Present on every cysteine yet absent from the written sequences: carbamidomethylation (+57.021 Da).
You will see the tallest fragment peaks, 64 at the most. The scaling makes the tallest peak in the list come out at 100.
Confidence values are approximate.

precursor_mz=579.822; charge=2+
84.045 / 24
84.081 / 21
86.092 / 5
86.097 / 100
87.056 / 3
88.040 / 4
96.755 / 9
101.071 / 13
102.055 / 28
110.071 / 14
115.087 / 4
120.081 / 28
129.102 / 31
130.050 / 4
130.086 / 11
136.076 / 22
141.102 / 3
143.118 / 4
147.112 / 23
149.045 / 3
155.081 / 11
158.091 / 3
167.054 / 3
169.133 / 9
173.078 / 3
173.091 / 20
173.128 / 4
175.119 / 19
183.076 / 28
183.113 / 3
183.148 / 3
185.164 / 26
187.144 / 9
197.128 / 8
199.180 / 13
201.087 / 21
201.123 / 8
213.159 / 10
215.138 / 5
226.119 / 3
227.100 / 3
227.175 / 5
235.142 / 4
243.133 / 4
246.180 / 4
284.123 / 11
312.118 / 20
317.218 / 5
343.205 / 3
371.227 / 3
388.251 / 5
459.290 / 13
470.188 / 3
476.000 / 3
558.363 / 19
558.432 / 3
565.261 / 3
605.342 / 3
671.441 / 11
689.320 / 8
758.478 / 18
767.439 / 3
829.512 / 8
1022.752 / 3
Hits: {"EAEASLVAAAVK": "high"}
Modified residues: none
Residues the ladder does not order: E1-A2
Peaks accounted for:
| m/z | ion |
|---|---|
| 84.045 | imm(E-H2O) |
| 84.081 | imm(K-NH3) |
| 86.097 | imm(L/I) |
| 102.055 | a1+ |
| 129.102 | y1-H2O+ |
| 130.086 | y1-NH3+ |
| 147.112 | y1+ |
| 173.091 | a2+ |
| 173.128 | int(SL-CO) |
| 183.076 | b2-H2O+ |
| 183.113 | int(SL-H2O) |
| 185.164 | int(LV-CO) |
| 201.087 | b2+ |
| 201.123 | int(SL) |
| 213.159 | int(LV) |
| 246.180 | y2+ |
| 312.118 | b3-H2O+ |
| 317.218 | y3+ |
| 371.227 | y4-NH3+ |
| 388.251 | y4+ |
| 459.290 | y5+ |
| 470.188 | b5-H2O+ |
| 558.363 | y6+ |
| 671.441 | y7+ |
| 758.478 | y8+ |
| 829.512 | y9+ |

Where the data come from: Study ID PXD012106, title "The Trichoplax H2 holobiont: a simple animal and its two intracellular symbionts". Source organism: Trichoplax sp. H2. Protein digestion was performed with trypsin. Tandem mass spectra were obtained on Q Exactive by means of HCD fragmentation.